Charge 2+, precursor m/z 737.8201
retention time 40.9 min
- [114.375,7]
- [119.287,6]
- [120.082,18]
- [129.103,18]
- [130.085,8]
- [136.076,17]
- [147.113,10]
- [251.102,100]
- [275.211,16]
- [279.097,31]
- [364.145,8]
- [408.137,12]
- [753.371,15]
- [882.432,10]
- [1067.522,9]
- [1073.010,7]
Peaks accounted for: 147.11 is y1; 275.21 is y2; 753.37 is y6; 882.43 is y7; 279.10 is b2; 408.14 is b3; 129.10 is y1-H2O; 130.09 is y1-NH3; 251.10 is a2; 136.08 is Y immonium
Best match: DYEANEAEYDKK - 0.99
Chemical formula: C63H91N15O26 | Precursor mass error: -0.2 ppm | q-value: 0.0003 | Residues the ladder does not order: D1-Y2, A4-N5, A7-D10

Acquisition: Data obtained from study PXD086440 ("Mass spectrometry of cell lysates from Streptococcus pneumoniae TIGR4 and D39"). Species listed for the study: Streptococcus pneumoniae TIGR4 and Streptococcus pneumoniae D39. Enzymatic digestion was performed using trypsin. Analysis was carried out on Q Exactive HF.